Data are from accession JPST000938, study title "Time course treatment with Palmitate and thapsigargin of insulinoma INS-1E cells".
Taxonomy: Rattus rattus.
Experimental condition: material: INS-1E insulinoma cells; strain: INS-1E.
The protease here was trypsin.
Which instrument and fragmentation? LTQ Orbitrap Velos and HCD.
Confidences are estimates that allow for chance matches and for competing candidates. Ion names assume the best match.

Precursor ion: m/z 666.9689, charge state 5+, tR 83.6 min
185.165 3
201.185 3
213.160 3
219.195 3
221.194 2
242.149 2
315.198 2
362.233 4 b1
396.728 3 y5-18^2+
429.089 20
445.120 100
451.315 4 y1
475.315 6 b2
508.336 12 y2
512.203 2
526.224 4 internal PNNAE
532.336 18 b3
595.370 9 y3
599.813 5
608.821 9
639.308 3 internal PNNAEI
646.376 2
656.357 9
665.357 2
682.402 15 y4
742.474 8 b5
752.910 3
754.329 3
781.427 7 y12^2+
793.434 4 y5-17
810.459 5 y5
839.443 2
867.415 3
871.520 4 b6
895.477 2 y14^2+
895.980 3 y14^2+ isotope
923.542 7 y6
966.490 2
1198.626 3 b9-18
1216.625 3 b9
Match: (+304.21)-GLGPIEEDTILVIDPNNAEILQSSGK(+304.21) (prob. 99%)
Mods: an iTRAQ 8-plex tag on the N-terminus and an iTRAQ 8-plex tag on K26
Chemical formula: C132[13C]14H244N36[15N]2O49
Theoretical neutral mass: 3329.8180 Da
Mass error: -3.0 ppm
Residues whose order the peaks leave open: P4-I5, E7-T9, I10-V12, I13-D14, P15-I20